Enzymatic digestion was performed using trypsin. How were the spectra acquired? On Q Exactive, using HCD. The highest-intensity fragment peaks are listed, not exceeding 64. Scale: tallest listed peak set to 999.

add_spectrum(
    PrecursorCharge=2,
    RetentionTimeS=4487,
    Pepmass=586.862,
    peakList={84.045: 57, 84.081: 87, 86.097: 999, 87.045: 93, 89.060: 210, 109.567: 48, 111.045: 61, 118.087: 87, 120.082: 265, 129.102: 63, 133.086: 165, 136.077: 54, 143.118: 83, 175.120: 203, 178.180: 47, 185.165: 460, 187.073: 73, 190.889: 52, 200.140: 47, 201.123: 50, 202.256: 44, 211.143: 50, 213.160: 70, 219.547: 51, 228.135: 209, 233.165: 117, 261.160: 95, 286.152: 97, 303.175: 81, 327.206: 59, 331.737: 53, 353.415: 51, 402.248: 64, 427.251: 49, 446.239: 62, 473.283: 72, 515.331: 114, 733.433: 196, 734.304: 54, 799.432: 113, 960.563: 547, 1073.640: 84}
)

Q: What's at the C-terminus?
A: R = arginine.

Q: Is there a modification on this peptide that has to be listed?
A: No, none to report.

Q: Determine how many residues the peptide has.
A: The peptide has 11 residues.

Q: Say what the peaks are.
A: [(175.120, "y1"), (303.175, "y2"), (402.248, "y3"), (515.331, "y4"), (733.433, "y6"), (960.563, "y9"), (1073.640, "y10"), (213.160, "b2"), (327.206, "b4"), (286.152, "y2-NH3"), (185.165, "a2"), (200.140, "internal VQ-CO"), (228.135, "internal VQ"), (233.165, "internal LF-CO"), (261.160, "internal LF"), (84.045, "immonium Q-NH3"), (86.097, "immonium L/I"), (120.082, "immonium F")]

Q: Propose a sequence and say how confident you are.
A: VLGGLFAIVQR
Estimated probability: 99%